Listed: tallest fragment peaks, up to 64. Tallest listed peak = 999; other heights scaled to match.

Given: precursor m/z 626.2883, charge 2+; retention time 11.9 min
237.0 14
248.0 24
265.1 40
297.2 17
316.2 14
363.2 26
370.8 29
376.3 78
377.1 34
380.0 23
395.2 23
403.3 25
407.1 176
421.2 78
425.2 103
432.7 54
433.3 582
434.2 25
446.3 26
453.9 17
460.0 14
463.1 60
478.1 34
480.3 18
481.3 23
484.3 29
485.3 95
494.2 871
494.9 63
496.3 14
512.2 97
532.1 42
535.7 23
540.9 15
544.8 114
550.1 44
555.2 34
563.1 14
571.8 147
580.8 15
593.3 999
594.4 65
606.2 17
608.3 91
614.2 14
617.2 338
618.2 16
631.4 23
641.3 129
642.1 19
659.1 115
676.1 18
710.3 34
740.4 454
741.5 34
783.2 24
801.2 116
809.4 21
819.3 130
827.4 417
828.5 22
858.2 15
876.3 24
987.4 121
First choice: YTC[Carbamidomethyl]SFC[Carbamidomethyl]GK[TMT6plex] (confident)
Formula: C51[13C]4H83N12[15N]O16S2 | Explained intensity: 81% | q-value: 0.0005 | Observed mass: 1250.562 Da
Peaks accounted for: {"376.3": "y1", "433.3": "y2", "593.3": "y3", "740.4": "y4", "370.8": "y4++", "827.4": "y5", "987.4": "y6", "494.2": "y6++", "544.8": "y7++", "265.1": "b2", "425.2": "b3", "512.2": "b4", "659.1": "b5", "819.3": "b6", "876.3": "b7", "809.4": "y5-H2O", "485.3": "y6-H2O++", "407.1": "b3-H2O", "641.3": "b5-H2O", "801.2": "b6-H2O", "617.2": "parent-H2O++", "434.2": "y2 isotope", "594.4": "y3 isotope", "741.5": "y4 isotope", "828.5": "y5 isotope"}

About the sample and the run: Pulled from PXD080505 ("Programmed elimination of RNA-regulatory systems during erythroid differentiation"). Species in the dataset: Homo sapiens and Mus musculus. Sample conditions: material: sorted blood reticulocytes; method: TMT multiplexed, SPS-MS3 with FAIMS; fraction: BPRP fraction 01. Protein digestion was performed with trypsin. Acquired with CID fragmentation. Low-resolution MS/MS; allow 0.5 m/z on fragment masses.